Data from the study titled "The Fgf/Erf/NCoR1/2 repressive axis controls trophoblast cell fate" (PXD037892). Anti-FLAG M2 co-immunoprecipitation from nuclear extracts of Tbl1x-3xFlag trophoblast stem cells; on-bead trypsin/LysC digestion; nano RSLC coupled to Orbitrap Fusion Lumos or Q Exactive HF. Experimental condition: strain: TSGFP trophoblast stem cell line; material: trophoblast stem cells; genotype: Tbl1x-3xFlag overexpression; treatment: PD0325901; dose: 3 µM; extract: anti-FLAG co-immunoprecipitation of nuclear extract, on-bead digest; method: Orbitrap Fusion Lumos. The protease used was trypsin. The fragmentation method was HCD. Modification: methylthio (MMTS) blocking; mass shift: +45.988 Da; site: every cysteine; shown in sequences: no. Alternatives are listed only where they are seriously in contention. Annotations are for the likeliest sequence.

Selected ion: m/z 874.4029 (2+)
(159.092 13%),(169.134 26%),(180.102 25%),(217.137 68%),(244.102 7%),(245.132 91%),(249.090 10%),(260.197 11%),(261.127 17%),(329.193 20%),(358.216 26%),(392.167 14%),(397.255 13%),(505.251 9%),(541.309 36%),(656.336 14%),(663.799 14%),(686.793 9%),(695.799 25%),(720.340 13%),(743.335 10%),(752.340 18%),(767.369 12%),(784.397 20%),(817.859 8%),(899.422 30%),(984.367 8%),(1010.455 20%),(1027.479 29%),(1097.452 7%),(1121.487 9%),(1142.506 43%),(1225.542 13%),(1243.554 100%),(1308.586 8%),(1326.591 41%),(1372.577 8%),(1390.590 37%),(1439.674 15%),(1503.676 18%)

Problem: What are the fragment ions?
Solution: y2+ +IK (260.197) | y3+ +H (397.255) | y5+ +GS (541.309) | y6+ +D (656.336) | y7+ +Q (784.397) | y8+ +D (899.422) | y9+ +Q (1027.479) | y10+ +D (1142.506) | y11+ +T (1243.554) | y12+ +M[+15.9949] (1390.590) | y12++ (695.799) | y13+ +I (1503.676) | y13++ (752.340) | y14++ +M (817.859) | b2+ +IM (245.132) | b3+ +I (358.216) | b4+ +M[+15.9949] (505.251) | y7-NH3+ (767.369) | y9-NH3+ (1010.455) | y11-H2O+ (1225.542) | y12-CH4SO+ (1326.591) | y12-H2O+ (1372.577) | y12-CH4SO++ (663.799) | y12-H2O++ (686.793) | y13-CH4SO+ (1439.674) | y13-CH4SO++ (720.340) | y13-H2O++ (743.335) | a2+ (217.137) | internal M[+15.9949]T (249.090) | internal IM[+15.9949] (261.127) | internal MIM[+15.9949] (392.167)

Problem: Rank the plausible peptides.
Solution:
#1 IMIM[+15.9949]TDQDQDGSHIK (almost certain, 99%)

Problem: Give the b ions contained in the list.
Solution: b2, b3 and b4.

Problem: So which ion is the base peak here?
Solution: m/z 1243.554 represents y11+, namely the last 11 residues (TDQDQDGSHIK), charge 1+.

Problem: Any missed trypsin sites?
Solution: None were missed.

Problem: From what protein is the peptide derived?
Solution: DNA topoisomerase 2-alpha (Top2a, Q01320), residues 535 to 549; it is shared, with other genes numbering 1.